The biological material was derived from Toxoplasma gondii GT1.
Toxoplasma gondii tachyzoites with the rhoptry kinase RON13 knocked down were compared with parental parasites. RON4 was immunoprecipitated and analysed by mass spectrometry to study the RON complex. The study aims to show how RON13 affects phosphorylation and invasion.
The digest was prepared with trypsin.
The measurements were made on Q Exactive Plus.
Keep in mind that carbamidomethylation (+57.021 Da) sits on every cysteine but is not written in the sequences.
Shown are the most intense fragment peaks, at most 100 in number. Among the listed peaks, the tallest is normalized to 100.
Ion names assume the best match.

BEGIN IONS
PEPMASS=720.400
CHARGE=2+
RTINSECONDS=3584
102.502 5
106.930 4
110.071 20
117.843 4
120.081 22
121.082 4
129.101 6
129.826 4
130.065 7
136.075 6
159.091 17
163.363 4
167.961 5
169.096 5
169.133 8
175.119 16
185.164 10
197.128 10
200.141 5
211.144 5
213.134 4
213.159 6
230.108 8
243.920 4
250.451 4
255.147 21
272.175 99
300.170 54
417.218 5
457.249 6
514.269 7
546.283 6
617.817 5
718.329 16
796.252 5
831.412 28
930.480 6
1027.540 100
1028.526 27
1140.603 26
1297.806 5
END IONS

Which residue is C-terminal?
R (arginine).

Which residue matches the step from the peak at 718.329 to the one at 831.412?
Measured gap 113.083 versus residue mass 113.084: a match to leucine or isoleucine (L/I).

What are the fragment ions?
{"175.119": "y1 +R", "546.283": "y4 +LEE", "718.329": "y6 +GD", "831.412": "y7 +L", "930.480": "y8 +V", "1027.540": "y9 +P", "514.269": "y9++", "300.170": "b2 +WI", "272.175": "a2", "169.133": "internal PV-CO", "185.164": "internal VL-CO", "197.128": "internal PV", "213.159": "internal VL", "159.091": "imm W"}

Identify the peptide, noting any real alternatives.
WILPVLGDLEER - 99%

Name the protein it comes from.
Serine aminopeptidase S33 domain-containing protein (TGGT1_286580, S7UP07), residues 926 to 937.

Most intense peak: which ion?
At m/z 1027.540: y9, corresponding to the last 9 residues (PVLGDLEER), charge 1+.

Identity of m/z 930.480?
m/z 930.480 is y8: the last 8 residues (VLGDLEER), charge 1+.

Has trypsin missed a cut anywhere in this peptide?
It has none.